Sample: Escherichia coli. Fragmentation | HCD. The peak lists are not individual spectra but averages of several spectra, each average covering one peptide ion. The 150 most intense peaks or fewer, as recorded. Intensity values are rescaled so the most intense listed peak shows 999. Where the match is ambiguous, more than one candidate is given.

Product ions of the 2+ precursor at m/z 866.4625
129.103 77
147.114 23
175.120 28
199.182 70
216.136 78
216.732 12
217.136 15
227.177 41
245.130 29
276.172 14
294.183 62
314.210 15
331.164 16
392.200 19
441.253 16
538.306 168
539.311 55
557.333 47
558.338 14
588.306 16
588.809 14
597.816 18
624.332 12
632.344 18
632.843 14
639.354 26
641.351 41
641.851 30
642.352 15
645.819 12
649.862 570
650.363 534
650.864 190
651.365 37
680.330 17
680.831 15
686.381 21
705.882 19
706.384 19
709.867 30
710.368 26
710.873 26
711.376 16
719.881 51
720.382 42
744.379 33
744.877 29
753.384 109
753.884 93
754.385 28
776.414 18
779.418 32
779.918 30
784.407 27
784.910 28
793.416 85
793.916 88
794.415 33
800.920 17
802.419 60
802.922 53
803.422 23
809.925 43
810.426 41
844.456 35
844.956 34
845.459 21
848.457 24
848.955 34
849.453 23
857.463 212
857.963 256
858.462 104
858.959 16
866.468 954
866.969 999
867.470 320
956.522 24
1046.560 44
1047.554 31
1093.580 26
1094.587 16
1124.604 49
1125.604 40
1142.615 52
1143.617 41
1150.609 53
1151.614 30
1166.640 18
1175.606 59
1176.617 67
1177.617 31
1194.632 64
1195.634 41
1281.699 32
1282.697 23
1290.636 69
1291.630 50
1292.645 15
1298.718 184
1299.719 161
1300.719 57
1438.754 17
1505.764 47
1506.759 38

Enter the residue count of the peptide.
The peptide has 15 residues.

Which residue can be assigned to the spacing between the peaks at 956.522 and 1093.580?
The residue matching the gap of 137.058 is histidine (H), residue mass 137.059.

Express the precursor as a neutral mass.
Computed: 1730.910 Da. Method: (m/z − 1.00728) × 2.

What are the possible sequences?
ILSKDEGGRHTPFFK [confident]

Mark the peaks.
  129.103 y1-H2O
  147.114 y1
  199.182 a2
  216.136 SK internal
  217.136 PF-CO internal
  227.177 b2
  245.130 PF internal
  276.172 y2-H2O
  294.183 y2
  314.210 b3
  331.164 SKD internal
  392.200 b8-NH3++
  441.253 y3
  538.306 y4
  539.311 y4 isotope
  557.333 b5
  558.338 b5 isotope
  588.306 y10++
  588.809 y10++ isotope
  597.816 b11++
  639.354 y5
  645.819 y11++
  686.381 b6
  709.867 y12++
  710.368 y12++ isotope
  710.873 y12++ 2nd isotope
  711.376 y12++ 3rd isotope
  719.881 b13++
  720.382 b13++ isotope
  744.379 y13-H2O++
  744.877 y13-H2O++ isotope
  753.384 y13++
  753.884 y13++ isotope
  754.385 y13++ 2nd isotope
  776.414 y6
  784.407 b14-H2O++
  784.910 b14-H2O++ isotope
  793.416 b14++
  793.916 b14++ isotope
  794.415 b14++ 2nd isotope
  800.920 y14-H2O++
  809.925 y14++
  810.426 y14++ isotope
  857.463 parent-H2O++
  857.963 parent-NH3++
  858.462 parent-NH3++ isotope
  858.959 parent-NH3++ 2nd isotope
  866.468 parent++
  866.969 parent++ isotope
  867.470 parent++ 2nd isotope
  956.522 b9
  1046.560 y9
  1047.554 y9 isotope
  1093.580 b10
  1094.587 b10 isotope
  1166.640 a11
  1175.606 y10
  1176.617 b11-H2O
  1177.617 b11-H2O isotope
  1194.632 b11
  1195.634 b11 isotope
  1290.636 y11
  1291.630 y11 isotope
  1292.645 y11 2nd isotope
  1438.754 b13
  1505.764 y13
  1506.759 y13 isotope

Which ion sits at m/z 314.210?
The ion observed at m/z 314.210 is b3. It represents the first 3 residues (ILS), charge 1+.